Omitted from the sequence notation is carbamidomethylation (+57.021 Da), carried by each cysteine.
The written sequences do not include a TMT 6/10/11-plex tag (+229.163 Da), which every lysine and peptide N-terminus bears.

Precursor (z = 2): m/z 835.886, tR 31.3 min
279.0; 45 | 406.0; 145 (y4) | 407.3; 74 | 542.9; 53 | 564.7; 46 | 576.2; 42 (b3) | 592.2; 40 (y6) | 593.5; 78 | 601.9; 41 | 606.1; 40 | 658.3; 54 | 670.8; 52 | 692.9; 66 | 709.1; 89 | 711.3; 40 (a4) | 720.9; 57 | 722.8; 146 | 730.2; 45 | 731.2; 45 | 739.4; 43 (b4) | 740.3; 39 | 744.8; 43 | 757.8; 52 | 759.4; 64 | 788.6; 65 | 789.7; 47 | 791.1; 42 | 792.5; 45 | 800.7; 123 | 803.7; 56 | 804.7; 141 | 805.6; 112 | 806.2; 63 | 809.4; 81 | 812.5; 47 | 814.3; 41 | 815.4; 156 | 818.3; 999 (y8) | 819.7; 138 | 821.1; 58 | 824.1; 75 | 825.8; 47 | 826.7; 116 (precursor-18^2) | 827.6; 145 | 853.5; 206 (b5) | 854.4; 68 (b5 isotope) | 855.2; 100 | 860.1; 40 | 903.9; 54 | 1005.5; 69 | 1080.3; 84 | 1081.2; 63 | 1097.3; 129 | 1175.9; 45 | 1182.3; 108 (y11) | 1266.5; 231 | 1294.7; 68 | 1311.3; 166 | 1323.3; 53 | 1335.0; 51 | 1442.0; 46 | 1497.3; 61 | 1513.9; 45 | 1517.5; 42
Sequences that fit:
- MQSYNPEGESSGR	99%
PTMs: only the fixed ones
Calculated monoisotopic mass: 1669.7569 Da
Share of listed intensity explained: 31%
Bonds covered: 6 of 12
Source protein: DNA-directed RNA polymerase II subunit GRINL1A (Polr2m, Q6P6I6)
Position in protein: 338-350
Neutral mass: 1669.757 Da
Order not shown by the fragments: M1-Q2, P6-E7, G8-E9, S10-R13

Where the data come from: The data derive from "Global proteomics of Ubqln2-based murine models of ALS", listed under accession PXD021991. The study covers Homo sapiens and Mus musculus. Experimental condition: material: hippocampus; tmt channels: Ubqln2 knockout and wild type littermates mixed; method: TMT10-plex SPS-MS3, Orbitrap Fusion; fraction: 10. The protease here was trypsin. Fragmentation by CID. MS2 resolution: low (0.5 m/z tolerance).